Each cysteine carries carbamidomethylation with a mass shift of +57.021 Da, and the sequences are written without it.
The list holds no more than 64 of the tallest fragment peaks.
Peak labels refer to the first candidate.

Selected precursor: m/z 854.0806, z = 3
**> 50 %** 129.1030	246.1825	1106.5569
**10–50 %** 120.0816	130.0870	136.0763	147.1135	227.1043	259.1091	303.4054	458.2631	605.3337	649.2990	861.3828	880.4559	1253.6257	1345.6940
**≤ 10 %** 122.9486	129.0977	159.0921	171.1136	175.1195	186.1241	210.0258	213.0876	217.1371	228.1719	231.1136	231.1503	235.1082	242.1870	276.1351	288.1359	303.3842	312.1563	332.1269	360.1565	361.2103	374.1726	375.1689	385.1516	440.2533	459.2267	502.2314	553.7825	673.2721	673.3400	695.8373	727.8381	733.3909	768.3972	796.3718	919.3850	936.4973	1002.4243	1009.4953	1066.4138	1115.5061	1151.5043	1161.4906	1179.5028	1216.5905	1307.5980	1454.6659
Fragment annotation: 120.0816: immonium F, 129.1030: y1-H2O, 130.0870: y1-NH3, 147.1135: y1, 186.1241: internal GK, 213.0876: internal PD, 227.1043: internal PE, 228.1719: y2-H2O, 231.1136: a2, 242.1870: internal LK, 246.1825: y2, 259.1091: b2, 276.1351: internal FQ, 288.1359: a3, 312.1563: internal PDV, 360.1565: internal FPD, 361.2103: y3, 374.1726: internal FPE, 385.1516: b4-H2O, 440.2533: y4-H2O, 458.2631: y4, 459.2267: internal FPDV, 502.2314: internal PEFQ, 553.7825: y9++, 605.3337: y5, 649.2990: internal PEFQF, 727.8381: b13++, 733.3909: y6, 880.4559: y7, 919.3850: b9, 1002.4243: b10-CH4SO, 1009.4953: y8, 1066.4138: b10, 1106.5569: y9, 1115.5061: b11-CH4SO, 1151.5043: a11, 1161.4906: b11-H2O, 1179.5028: b11, 1216.5905: y21-NH3++, 1253.6257: y10, 1307.5980: b12, 1454.6659: b13
Possible peptides: {"(pyro)-QFGSDGKTDM(ox)LKFPEFQFPDVK": "99%"}
Error: +8.1 ppm | Share of listed intensity explained: 77% | Bond coverage: 14 of 21 | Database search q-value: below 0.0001 | Protein match: ATP synthase-coupling factor 6, mitochondrial (ATPsynCF6, Q24407) | Residues: 76-97

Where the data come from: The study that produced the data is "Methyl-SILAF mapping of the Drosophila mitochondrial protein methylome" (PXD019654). Organism of origin: Drosophila melanogaster. Digestion enzyme: trypsin. MS2 fragmentation method: HCD.